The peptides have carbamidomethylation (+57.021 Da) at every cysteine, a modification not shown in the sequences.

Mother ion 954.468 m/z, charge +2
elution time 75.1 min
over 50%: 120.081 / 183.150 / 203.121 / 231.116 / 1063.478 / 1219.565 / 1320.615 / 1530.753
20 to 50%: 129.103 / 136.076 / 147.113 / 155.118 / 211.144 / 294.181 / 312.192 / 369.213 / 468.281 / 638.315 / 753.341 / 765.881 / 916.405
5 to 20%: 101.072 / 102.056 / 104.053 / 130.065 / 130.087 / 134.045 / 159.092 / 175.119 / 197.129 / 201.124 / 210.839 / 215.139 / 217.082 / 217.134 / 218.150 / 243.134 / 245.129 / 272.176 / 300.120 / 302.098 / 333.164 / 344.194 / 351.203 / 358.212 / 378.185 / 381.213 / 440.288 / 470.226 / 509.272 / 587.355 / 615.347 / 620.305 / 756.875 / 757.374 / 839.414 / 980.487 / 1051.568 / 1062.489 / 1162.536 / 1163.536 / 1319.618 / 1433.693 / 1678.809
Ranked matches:
1. VMFPLTGVFYN[Deamidated]EQYAK, very high, 99%
Modified residues: deamidation on N11
Chemical formula: C91H130N18O25S
Calculated monoisotopic mass: 1906.9175 Da
Backbone bonds with an ion: 14 of 15
From protein: Uncharacterized protein LOC116294986 (LOC116294986, A0A6P8HTI4)
Residues: 107-122
Neutral mass: 1906.921 Da
Residues the ladder does not order: V1-M2
Labelled peaks:
101.072 → imm. Q
102.056 → imm. E
104.053 → imm. M
120.081 → imm. F
129.103 → y_1-H2O
130.087 → y_1-NH3
136.076 → imm. Y
147.113 → y_1
183.150 → internal-PL-CO
197.129 → internal-LT-H2O
201.124 → y_2-NH3
203.121 → a_2
211.144 → internal-PL
215.139 → internal-LT
217.134 → internal-FP-CO
218.150 → y_2
231.116 → b_2
245.129 → internal-FP
294.181 → internal-PLT-H2O
312.192 → internal-PLT
358.212 → internal-FPL
369.213 → internal-PLTG
378.185 → b_3
381.213 → y_3
468.281 → internal-PLTGV
509.272 → y_4
615.347 → internal-PLTGVF
620.305 → y_5-H2O
638.315 → y_5
753.341 → y_6
756.875 → y_13-H2O++
757.374 → y_13-NH3++
765.881 → y_13++
839.414 → y_14++
916.405 → y_7
1063.478 → y_8
1162.536 → y_9
1163.536 → y_9 13C
1219.565 → y_10
1320.615 → y_11
1433.693 → y_12
1530.753 → y_13

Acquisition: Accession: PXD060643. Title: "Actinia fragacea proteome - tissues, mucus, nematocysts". Species of origin: Actinia fragacea. Sample details: extract: SDT buffer protein extract, trypsin digest. The protease here was trypsin. The fragmentation method was HCD, and the measurements were made on Q Exactive HF.